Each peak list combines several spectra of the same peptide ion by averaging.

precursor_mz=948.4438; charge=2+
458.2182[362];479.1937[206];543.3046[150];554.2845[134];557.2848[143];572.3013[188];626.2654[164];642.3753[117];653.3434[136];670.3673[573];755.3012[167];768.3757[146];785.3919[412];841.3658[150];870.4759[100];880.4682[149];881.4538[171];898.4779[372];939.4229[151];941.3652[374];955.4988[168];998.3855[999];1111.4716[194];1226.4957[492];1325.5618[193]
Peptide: LTNELVDLGGEEFSC(cam)GR [0.99]
PTMs: carbamidomethylation on C15
Calculated mass: 1894.8731 Da
Share of listed intensity explained: 88%
Residues whose order the peaks leave open: L1-T2, N3-E4, G10-E11, S14-R17
Peak labels: 998.3855 y9, 670.3673 b6, 1226.4957 y11, 785.3919 b7, 941.3652 y8, 898.4779 b8, 458.2182 b4, 479.1937 y4, 1111.4716 y10, 1325.5618 y12, 881.4538 b8-NH3, 955.4988 b9, 755.3012 y6, 626.2654 y5, 939.4229 parent-H2O(2+), 841.3658 y15(2+), 880.4682 b8-H2O, 653.3434 b6-NH3, 642.3753 a6, 870.4759 a8

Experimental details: Sample: Zea mays. These are CID spectra.